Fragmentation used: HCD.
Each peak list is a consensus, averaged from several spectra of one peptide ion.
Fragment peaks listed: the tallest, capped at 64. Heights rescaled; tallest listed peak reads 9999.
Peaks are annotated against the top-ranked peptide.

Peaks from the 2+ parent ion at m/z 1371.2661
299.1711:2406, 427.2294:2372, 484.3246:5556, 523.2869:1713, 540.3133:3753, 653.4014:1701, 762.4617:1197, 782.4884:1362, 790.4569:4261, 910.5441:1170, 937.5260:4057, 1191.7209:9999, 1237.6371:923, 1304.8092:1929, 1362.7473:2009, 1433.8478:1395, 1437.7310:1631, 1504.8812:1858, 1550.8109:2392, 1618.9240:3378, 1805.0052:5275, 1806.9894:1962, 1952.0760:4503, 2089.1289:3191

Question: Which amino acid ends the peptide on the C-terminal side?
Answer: It is arginine (R).

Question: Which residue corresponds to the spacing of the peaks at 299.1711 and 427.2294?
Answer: A difference of 128.0583 is observed; it matches glutamine (Q), residue mass 128.0586.

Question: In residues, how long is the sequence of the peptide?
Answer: The peptide has 25 residues.

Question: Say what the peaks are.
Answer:
  484.32 y4
  782.49 y8
  910.54 y9
  1191.72 y12
  1304.81 y13
  1433.85 y14
  1504.88 y15
  1618.92 y16
  1805.01 y17
  1952.08 y18
  2089.13 y19
  299.17 b3
  427.23 b4
  540.31 b5
  653.40 b6
  790.46 b7
  937.53 b8
  1237.64 b10
  1437.73 b12
  1550.81 b13
  523.29 b5-NH3
  762.46 a7
  1362.75 precursor-NH3^2

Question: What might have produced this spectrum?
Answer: NALQLLHFWNAEIPLAQGAAVPLVR
Posterior probability: 99%
Not ruled out: n/a

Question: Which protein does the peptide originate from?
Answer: Non-specific ribonucleoside hydrolase RihC (rihC, P22564), residues 48 to 72.